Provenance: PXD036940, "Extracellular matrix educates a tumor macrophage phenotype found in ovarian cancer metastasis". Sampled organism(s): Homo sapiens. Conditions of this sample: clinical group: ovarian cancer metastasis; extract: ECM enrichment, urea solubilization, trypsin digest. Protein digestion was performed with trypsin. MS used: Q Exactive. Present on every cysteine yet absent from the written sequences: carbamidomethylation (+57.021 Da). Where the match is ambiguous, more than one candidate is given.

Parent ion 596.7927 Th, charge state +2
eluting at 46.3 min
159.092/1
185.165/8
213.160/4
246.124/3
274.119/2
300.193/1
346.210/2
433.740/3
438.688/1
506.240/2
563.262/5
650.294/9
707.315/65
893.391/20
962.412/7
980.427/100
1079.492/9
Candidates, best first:
#1 IVSWGSGCAQK, 99%
Modified residues: only the fixed ones
Molecular formula: C51H81N15O16S
Calculated mass: 1191.5706 Da
Precursor mass error: +0.2 ppm
Backbone bonds with an ion: 8 of 10
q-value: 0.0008
Protein match: Serine protease 1 (PRSS1, P00760)
Location: 213-223
Termini: one end was not made by the enzyme
Stretches of unproven order: A9-K11
Matched peaks: 980.427 y9, 707.315 y7, 893.391 y8, 1079.492 y10, 650.294 y6, 185.165 a2, 962.412 y9-H2O, 563.262 y5, 213.160 b2, 246.124 int(SW-CO), 506.240 y4, 346.210 y3, 274.119 int(SW), 300.193 b3, 438.688 y8-NH3++, 159.092 Imm-W